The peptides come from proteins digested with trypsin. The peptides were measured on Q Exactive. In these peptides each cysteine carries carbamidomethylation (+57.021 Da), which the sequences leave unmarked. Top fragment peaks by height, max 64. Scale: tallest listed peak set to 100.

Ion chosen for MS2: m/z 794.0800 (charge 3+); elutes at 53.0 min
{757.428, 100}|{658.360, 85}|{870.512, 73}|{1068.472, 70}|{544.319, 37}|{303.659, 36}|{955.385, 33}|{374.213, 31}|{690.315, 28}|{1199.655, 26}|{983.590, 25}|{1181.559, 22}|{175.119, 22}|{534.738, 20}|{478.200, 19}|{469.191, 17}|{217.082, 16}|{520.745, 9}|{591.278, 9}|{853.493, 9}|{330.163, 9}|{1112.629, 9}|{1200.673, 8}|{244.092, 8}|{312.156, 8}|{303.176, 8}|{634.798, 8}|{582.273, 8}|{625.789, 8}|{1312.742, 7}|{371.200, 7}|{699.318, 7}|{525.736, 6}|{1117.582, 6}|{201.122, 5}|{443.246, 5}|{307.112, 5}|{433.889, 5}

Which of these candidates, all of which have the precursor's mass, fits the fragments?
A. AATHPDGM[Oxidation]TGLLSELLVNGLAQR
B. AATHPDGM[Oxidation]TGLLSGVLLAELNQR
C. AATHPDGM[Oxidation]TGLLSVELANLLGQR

Option: A; peptide: AATHPDGM[Oxidation]TGLLSELLVNGLAQR. Per candidate, the matched b and y ions number 19 for A, 12 for B and 12 for C.

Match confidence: secure, 99%
Labelled peaks:
* 175.119 = y1
* 303.176 = y2
* 374.213 = y3
* 544.319 = y5
* 658.360 = y6
* 757.428 = y7
* 870.512 = y8
* 983.590 = y9
* 1112.629 = y10
* 1199.655 = y11
* 1312.742 = y12
* 955.385 = b10
* 478.200 = b10^2
* 1068.472 = b11
* 534.738 = b11^2
* 1181.559 = b12
* 591.278 = b12^2
* 634.798 = b13^2
* 699.318 = b14^2
* 853.493 = y8-NH3
* 469.191 = b10-H2O^2
* 525.736 = b11-H2O^2
* 582.273 = b12-H2O^2
* 625.789 = b13-H2O^2
* 690.315 = b14-H2O^2
* 201.122 = int. LS
* 217.082 = int. SE
* 312.156 = int. LSE-H2O
* 330.163 = int. LSE
* 443.246 = int. LLSE